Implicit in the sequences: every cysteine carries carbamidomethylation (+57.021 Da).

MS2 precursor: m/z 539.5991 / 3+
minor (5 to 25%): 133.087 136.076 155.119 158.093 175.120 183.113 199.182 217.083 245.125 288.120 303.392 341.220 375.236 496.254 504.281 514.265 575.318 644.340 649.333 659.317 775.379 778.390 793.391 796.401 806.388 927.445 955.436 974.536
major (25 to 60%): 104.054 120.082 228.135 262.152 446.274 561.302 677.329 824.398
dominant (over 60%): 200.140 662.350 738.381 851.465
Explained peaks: 175.120 (y1 +R) | 262.152 (y2 +S) | 375.236 (y3 +I) | 446.274 (y4 +A) | 561.302 (y5 +D) | 662.350 (y6 +T) | 793.391 (y7 +M) | 514.265 (b4) | 677.329 (b5 +Y) | 824.398 (b6 +F) | 955.436 (b7 +M) | 158.093 (y1-NH3) | 245.125 (y2-NH3) | 644.340 (y6-H2O) | 775.379 (y7-H2O) | 496.254 (b4-H2O) | 659.317 (b5-H2O) | 806.388 (b6-H2O) | 649.333 (a5) | 796.401 (a6) | 927.445 (a7) | 217.083 (internal TD) | 288.120 (internal TDA) | 104.054 (imm(M)) | 120.082 (imm(F)) | 136.076 (imm(Y))
Peptide call: ELRDYFMTDAISR (firm)
Modified residues: none
Molecular formula: C70H109N19O23S
Monoisotopic mass: 1615.7664 Da
Mass error: +5.6 ppm
Share of listed intensity explained: 60%
Backbone bonds with an ion: 9 of 12
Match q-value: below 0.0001
Residues the ladder does not order: E1-D4
Probable second peptide in the scan: NLIYALESR/2 at m/z 539.80, with 228.135 (b2) | 341.220 (b3) | 504.281 (b4) | 575.318 (b5) | 738.381 (y6) | 851.465 (y7)

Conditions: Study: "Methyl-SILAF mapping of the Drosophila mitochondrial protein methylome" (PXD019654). Organism: Drosophila melanogaster. Larvae grown on holidic food with light or isotope-labelled serine; total larval proteins reduced, alkylated, trypsin-digested, desalted on C18; LC-MS/MS on Q Exactive HF. Digestion enzyme: trypsin. Precursor fragmentation: HCD.